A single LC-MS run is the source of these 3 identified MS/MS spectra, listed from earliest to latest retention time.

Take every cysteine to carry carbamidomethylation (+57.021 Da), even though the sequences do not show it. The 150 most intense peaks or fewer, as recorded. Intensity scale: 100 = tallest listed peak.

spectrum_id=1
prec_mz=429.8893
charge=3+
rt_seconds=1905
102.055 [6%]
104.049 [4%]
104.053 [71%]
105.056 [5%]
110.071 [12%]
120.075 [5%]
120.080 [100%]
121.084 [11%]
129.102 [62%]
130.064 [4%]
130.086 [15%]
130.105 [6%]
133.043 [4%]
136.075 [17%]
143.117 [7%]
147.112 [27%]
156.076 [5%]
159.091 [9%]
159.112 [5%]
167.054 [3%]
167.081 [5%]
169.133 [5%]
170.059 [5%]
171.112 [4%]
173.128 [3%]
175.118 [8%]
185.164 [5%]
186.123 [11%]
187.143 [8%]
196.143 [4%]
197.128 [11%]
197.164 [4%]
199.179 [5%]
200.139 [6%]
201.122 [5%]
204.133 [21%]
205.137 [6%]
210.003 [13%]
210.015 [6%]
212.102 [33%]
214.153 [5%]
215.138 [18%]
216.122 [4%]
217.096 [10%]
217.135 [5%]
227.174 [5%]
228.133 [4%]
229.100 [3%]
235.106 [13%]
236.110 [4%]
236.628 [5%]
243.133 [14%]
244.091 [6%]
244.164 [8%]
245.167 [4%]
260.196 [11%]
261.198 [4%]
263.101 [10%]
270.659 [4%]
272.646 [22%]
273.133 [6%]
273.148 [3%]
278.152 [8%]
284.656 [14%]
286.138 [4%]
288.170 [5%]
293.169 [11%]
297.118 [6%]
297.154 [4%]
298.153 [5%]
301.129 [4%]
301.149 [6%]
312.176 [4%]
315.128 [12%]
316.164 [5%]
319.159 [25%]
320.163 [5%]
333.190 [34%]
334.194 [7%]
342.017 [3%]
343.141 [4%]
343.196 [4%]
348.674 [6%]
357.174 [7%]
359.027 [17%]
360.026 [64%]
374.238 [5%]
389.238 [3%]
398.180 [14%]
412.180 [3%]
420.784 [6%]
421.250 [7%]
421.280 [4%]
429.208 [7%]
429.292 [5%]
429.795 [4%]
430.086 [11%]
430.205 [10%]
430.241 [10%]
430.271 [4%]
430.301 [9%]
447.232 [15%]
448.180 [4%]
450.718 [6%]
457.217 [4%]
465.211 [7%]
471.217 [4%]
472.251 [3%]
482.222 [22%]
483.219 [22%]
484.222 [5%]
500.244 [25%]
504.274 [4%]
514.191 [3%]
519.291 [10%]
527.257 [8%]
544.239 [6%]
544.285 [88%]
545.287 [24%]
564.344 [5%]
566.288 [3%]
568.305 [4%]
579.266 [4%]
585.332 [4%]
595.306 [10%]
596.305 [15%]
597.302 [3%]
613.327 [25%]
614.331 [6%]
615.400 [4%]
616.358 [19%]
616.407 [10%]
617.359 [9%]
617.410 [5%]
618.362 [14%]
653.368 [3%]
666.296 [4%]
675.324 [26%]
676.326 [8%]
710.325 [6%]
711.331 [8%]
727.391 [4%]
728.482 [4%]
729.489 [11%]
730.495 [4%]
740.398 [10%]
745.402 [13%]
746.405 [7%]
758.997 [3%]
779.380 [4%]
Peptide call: GKENALMPNWK
Probability: 99%
Modifications: none | Precursor error: +1.5 ppm | Intensity explained: 38% | Cleavages seen: 7 of 10 | Source protein: Fumarylacetoacetase (LOC116295459, A0A6P8HUT2) | Protein positions: 143-153
Peaks accounted for: 544.29 = y4, 104.05 = immonium M, 129.10 = y1-H2O, 333.19 = y2, 147.11 = y1, 675.32 = y5, 500.24 = b5, 613.33 = b6, 545.29 = y4 13C, 483.22 = b5-NH3, 272.65 = y4^2, 130.09 = y1-NH3, 596.31 = b6-NH3, 447.23 = y3, 398.18 = int PNW, 315.13 = int ENA, 186.12 = b2, 159.09 = immonium W, 676.33 = y5 13C, 527.26 = y4-NH3, 334.19 = y2 13C, 102.06 = immonium E, 130.11 = y1-H2O 13C, 614.33 = b6 13C, 297.12 = int ENA-H2O, 316.16 = y2-NH3, 105.06 = immonium M 13C, 484.22 = b5-NH3 13C, 585.33 = a6, 297.15 = b3-H2O, 343.14 = int MPN, 472.25 = a5, 412.18 = b4-NH3, 273.15 = y4^2 13C

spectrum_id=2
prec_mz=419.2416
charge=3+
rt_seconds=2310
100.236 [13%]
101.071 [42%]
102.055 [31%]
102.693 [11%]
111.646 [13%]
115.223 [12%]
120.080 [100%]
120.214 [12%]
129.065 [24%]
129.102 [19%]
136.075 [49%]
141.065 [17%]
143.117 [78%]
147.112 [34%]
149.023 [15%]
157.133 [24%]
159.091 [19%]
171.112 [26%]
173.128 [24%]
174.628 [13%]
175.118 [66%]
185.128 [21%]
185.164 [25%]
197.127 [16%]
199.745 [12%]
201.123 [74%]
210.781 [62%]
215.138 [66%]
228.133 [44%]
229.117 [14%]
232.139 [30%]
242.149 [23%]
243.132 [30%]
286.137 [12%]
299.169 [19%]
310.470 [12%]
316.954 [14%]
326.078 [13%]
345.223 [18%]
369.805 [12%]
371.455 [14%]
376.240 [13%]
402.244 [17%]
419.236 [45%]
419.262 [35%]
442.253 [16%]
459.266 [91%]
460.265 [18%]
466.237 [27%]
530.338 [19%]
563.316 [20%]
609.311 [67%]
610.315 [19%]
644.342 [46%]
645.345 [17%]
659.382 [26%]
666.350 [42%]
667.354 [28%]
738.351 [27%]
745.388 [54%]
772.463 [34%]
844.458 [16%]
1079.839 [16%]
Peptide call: GAVAIVTGGAGGIGR
Probability: 99%
Modifications: none | Precursor error: -1.2 ppm | Intensity explained: 28% | Cleavages seen: 11 of 14 | Source protein: 15-hydroxyprostaglandin dehydrogenase [NAD(+)] (LOC116289813, A0A6P8H836) | Protein positions: 5-19
Peaks accounted for: 459.27 = y5, 175.12 = y1, 745.39 = y9, 644.34 = y8, 228.13 = b3, 101.07 = a2, 232.14 = y2, 129.07 = b2, 242.15 = int AVA, 299.17 = b4, 345.22 = y3, 460.27 = y5 13C, 402.24 = y4, 645.35 = y8 13C, 844.46 = y10

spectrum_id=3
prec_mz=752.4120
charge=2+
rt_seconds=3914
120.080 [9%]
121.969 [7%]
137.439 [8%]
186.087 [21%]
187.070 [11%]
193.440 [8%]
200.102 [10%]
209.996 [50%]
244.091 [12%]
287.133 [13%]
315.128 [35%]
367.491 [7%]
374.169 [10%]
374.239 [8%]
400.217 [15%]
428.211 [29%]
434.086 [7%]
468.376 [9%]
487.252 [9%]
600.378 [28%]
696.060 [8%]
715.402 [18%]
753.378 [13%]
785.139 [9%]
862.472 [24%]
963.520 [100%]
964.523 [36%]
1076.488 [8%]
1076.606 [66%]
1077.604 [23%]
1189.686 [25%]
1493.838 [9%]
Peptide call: AGGEIITFDQLALR
Probability: 99%
Modifications: none | Precursor error: +0.1 ppm | Intensity explained: 72% | Cleavages seen: 7 of 13 | Source protein: 60S ribosomal protein L18-like (LOC116304908, A0A6P8IWZ8) | Protein positions: 116-129
Peaks accounted for: 963.52 = y8, 1076.61 = y9, 964.52 = y8 13C, 315.13 = b4, 428.21 = b5, 600.38 = y5, 1189.69 = y10, 862.47 = y7, 1077.60 = y9 13C, 186.09 = b3, 715.40 = y6, 400.22 = a5, 287.13 = a4, 244.09 = int DQ, 187.07 = int GE, 120.08 = immonium F

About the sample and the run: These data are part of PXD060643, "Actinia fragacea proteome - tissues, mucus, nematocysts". Organism(s): Actinia fragacea. Sample details: extract: SDT buffer protein extract, trypsin digest. The digesting enzyme was trypsin. Acquisition was done on Q Exactive HF.